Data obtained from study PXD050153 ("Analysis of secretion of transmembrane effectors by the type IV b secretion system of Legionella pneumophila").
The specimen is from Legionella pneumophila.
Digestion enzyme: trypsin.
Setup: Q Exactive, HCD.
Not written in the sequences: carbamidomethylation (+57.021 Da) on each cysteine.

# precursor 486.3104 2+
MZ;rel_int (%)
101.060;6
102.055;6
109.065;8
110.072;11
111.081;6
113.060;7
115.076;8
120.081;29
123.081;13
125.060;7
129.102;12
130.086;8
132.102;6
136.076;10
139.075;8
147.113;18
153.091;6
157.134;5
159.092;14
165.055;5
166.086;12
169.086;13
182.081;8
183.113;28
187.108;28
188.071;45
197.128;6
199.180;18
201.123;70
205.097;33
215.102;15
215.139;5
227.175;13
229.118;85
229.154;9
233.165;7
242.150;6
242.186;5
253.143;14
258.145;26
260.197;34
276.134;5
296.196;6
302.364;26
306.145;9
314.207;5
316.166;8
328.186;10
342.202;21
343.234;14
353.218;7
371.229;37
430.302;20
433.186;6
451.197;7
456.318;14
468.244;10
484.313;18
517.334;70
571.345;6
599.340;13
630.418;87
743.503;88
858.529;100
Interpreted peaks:
147.113  y1 +K
260.197  y2 +I
430.302  y4 +GI
517.334  y5 +S
630.418  y6 +L
743.503  y7 +I
858.529  y8 +D
229.118  b2 +ID
342.202  b3 +I
599.340  b6 +LSG
129.102  y1-H2O
130.086  y1-NH3
242.186  y2-H2O
201.123  a2
314.207  a3
571.345  a6
199.180  internal IL-CO
227.175  internal IL
258.145  internal LSG
371.229  internal ILSG
Peptide: IDILSGIIK (99%)
Modified residues: none
Chemical formula: C45H82N10O13
Intensity explained: 58%
Cleavages seen: 8 of 8
Measured neutral mass: 970.606 Da
Order not shown by the fragments: none